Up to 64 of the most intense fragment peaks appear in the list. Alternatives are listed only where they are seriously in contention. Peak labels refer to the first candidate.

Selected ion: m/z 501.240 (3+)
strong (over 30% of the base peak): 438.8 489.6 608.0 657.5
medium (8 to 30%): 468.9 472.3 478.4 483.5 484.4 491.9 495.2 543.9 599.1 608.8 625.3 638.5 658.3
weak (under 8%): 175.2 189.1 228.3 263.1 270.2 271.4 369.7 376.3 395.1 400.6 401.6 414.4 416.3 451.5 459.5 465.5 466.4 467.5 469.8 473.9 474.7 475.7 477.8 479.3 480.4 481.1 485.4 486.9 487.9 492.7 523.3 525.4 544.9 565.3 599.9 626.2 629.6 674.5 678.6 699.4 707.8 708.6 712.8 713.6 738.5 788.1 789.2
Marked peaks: [(657.5, "y11++"), (608.0, "y10++"), (438.8, "y11+++"), (543.9, "y9++"), (472.3, "b9++ or y12+++"), (495.2, "parent-H2O+++"), (189.1, "b2"), (416.3, "b4")]
Proposed peptide: STVQNALNDM[Oxidation]QHK (99%)
Elemental formula: C60H100N20O23S; Neutral mass: 1500.698 Da; Order not fixed by the main ion series: S1-T2, N5-K13

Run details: Species in the dataset: Bathymodiolus thermophilus and Bathymodiolus azoricus. Recorded for this sample: material: gill tissue. The protease used was trypsin. Fragment m/z values are accurate only to about 0.5.